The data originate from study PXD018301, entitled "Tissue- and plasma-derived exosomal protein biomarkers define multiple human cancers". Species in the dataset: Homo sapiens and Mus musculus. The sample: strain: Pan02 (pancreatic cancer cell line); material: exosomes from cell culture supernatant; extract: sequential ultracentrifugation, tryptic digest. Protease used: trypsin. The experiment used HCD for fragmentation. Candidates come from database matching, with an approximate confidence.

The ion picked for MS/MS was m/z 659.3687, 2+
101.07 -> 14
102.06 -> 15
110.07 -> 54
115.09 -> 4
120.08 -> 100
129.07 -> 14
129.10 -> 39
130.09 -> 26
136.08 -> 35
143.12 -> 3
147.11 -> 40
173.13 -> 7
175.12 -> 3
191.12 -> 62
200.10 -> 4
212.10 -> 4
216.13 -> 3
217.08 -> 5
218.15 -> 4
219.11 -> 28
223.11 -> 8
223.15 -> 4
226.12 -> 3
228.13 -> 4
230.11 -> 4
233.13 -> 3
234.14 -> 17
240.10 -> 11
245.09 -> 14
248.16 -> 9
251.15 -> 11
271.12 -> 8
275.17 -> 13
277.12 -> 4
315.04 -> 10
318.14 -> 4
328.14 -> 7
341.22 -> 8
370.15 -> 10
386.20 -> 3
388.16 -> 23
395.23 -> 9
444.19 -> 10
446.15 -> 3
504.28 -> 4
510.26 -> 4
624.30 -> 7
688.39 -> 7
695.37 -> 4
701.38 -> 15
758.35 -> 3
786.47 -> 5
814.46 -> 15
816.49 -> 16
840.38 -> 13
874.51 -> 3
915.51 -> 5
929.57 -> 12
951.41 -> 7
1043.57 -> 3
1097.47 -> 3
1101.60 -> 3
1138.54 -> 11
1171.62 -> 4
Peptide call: M(cam)RVTGVITQGAK
Probability correct: 0.40
Runners-up: (cam)-MRVTGVITQGAK, probability 0.30
Measured neutral mass: 1316.723 Da
Labelled peaks (top candidate):
147.11 → y1
218.15 → y2
275.17 → y3
504.28 → y5
874.51 → y9
701.38 → b6
814.46 → b7
915.51 → b8
1043.57 → b9
1171.62 → b11
129.10 → y1-H2O
130.09 → y1-NH3
386.20 → y4-NH3
328.14 → b2-NH3
101.07 → Imm-Q